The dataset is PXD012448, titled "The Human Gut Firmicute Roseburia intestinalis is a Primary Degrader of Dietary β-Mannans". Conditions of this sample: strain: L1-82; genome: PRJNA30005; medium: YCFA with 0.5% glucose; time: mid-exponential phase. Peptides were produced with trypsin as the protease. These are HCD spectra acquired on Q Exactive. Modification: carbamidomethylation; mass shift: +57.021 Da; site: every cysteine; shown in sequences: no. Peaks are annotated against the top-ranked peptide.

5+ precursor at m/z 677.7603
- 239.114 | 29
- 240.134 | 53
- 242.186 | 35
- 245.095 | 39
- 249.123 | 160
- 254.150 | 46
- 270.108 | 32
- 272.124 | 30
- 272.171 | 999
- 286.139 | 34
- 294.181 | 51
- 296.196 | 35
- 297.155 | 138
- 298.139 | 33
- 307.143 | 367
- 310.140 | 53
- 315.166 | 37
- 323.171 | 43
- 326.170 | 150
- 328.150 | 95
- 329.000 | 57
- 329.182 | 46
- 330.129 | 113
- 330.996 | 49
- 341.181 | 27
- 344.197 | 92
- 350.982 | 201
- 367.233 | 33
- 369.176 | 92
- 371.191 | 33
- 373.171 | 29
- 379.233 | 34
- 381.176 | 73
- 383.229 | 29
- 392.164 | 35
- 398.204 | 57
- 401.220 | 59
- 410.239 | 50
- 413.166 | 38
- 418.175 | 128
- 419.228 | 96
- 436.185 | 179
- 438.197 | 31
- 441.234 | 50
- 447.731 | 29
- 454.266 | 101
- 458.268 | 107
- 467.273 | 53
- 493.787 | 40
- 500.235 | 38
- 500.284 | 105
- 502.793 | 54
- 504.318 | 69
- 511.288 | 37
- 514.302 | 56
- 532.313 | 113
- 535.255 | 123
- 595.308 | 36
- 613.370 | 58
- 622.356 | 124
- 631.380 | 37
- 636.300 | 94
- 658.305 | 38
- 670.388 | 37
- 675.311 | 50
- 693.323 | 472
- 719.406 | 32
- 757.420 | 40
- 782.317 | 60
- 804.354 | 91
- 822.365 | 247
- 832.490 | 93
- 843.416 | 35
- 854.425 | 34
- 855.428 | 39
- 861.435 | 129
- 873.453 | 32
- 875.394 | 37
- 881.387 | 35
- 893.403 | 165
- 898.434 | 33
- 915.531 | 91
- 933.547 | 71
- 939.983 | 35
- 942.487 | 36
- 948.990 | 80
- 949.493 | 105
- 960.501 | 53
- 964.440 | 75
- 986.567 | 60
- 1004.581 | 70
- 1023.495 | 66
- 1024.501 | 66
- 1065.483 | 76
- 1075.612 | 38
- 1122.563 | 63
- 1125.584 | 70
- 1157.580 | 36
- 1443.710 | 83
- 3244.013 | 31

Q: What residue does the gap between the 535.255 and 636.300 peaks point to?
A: Measured gap 101.045 versus residue mass 101.048: a match to threonine (T).

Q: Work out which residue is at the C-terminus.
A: Lysine, K.

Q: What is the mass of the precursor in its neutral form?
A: (m/z − 1.00728) × 5 = 3383.765 Da.

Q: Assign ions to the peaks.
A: {"y2": 307.14, "y3": 436.19, "y4": 535.26, "y5": 636.30, "y6": 693.32, "y7": 822.37, "y8": 893.40, "y9": 964.44, "y10": 1065.48, "y14": 1443.71, "y18²⁺": 948.99, "b2": 249.12, "b4": 419.23, "b5": 532.31, "b6": 631.38, "b8": 861.44, "b9": 960.50, "y3-H2O": 418.18, "y5-NH3²⁺": 310.14, "y6-H2O": 675.31, "y7-H2O": 804.35, "y8-H2O": 875.39, "y8-H2O²⁺": 438.20, "y18-H2O²⁺": 939.98, "b3-H2O": 344.20, "b4-H2O": 401.22, "b5-H2O": 514.30, "b6-H2O": 613.37, "b8-H2O": 843.42, "b9-H2O": 942.49, "b11-H2O": 1157.58, "a5": 504.32, "int(AAE)": 272.12, "int(VTN-H2O)": 297.16, "int(VTN)": 315.17, "int(PEV)": 326.17, "int(TNL)": 329.18, "int(VDD)": 330.13, "int(TAAE)": 373.17, "int(PAPI)": 379.23, "int(APIT)": 383.23, "int(PEVK)": 454.27, "int(PEVKPA)": 622.36, "y18²⁺ isotope": 949.49}

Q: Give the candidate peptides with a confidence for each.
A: FTIGIVDDVTNLSLPEVKPAPITAAEGTVECK
Match confidence: 0.99

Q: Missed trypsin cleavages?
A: No, none.